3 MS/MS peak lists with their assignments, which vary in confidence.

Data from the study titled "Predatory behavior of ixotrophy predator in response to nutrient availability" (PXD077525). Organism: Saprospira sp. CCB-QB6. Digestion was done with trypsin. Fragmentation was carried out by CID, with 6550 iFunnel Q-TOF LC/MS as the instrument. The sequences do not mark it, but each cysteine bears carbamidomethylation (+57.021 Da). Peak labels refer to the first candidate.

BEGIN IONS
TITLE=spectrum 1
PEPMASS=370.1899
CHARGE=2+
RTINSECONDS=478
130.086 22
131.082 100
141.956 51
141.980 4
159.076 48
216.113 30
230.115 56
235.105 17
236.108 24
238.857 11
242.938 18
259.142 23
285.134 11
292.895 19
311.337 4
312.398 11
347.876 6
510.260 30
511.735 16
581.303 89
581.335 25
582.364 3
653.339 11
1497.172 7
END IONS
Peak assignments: 510.260: y4; 581.303: y5; 159.076: b2; 230.115: b3; 259.142: y2-NH3; 131.082: a2
Suggested sequence: SAAYATR - more likely than not, 65%

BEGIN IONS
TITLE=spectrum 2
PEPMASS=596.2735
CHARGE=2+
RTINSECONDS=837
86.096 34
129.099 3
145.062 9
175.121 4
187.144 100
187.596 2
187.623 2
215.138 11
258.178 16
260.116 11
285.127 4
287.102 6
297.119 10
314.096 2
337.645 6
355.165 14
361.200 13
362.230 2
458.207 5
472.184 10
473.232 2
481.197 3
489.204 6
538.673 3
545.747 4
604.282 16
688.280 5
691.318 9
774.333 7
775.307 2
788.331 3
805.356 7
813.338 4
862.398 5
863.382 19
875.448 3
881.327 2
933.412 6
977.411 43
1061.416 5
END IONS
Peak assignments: 175.121: y1; 361.200: y2; 604.282: y4; 691.318: y5; 805.356: y6; 977.411: y8; 489.204: y8(2+); 545.747: y9(2+); 215.138: b2; 458.207: y3-H2O; 337.645: y5-NH3(2+); 788.331: y6-NH3; 813.338: b8-H2O; 187.144: a2; 86.096: imm L/I
Suggested sequence: TLDGNSQDWR - highly likely, 95%
Mass error: +0.7 ppm; Backbone bonds with an ion: 7 of 9; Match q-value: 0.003

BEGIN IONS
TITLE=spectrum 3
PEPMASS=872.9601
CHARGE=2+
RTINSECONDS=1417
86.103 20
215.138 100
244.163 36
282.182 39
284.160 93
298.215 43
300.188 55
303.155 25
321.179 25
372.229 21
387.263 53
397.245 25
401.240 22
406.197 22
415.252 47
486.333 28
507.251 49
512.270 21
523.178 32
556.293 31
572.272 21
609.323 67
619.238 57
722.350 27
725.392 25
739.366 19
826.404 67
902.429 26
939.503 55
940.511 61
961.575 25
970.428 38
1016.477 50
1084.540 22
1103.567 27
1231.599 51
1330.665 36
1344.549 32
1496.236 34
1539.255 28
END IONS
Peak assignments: 244.163: y2; 372.229: y4; 739.366: y7; 826.404: y8; 939.503: y9; 1231.599: y11; 1330.665: y12; 215.138: b2; 415.252: b4; 722.350: y7-NH3; 1084.540: y10-H2O; 284.160: b3-H2O; 397.245: b4-H2O; 282.182: internal SLV-H2O; 300.188: internal SLV; 401.240: internal TSLV; 406.197: internal EYL; 940.511: y9 13C
Suggested sequence: ITSLVEYLSYFGGAPK - almost certain, 99%
Mass error: -1.5 ppm; Backbone bonds with an ion: 8 of 15; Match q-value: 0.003